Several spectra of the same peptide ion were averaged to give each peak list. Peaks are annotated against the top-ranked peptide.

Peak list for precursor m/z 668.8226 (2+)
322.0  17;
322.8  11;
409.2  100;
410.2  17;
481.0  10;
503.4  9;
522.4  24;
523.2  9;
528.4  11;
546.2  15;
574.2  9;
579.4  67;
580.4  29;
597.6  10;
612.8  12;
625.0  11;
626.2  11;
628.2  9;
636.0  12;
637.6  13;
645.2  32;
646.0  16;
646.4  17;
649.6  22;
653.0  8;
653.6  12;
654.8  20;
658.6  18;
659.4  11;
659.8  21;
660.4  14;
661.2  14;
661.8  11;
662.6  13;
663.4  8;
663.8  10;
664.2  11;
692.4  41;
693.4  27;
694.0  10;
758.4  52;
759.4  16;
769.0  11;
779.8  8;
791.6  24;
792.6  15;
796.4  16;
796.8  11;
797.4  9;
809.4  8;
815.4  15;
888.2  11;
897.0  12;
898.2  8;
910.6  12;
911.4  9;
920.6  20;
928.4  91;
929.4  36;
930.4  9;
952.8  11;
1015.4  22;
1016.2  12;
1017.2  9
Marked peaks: 409.2 y3 +SFR, 522.4 y4 +I, 579.4 y5 +G, 692.4 y6 +L, 791.6 y7 +V, 920.6 y8 +E, 546.2 b5, 645.2 b6 +V, 758.4 b7 +L, 815.4 b8 +G, 928.4 b9 +I, 1015.4 b10 +S, 659.8 precursor-H2O(2+), 410.2 y3 isotope, 580.4 y5 isotope, 759.4 b7 isotope, 792.6 y7 isotope, 929.4 b9 isotope
Best hit: DDDAEVLGISFR
Confidence: near certain
Intensity explained: 54%; Order not fixed by the main ion series: D1-A4, F11-R12

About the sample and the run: organism=Danio rerio. Fragmentation type: CID. MS2 resolution: low (0.5 m/z tolerance).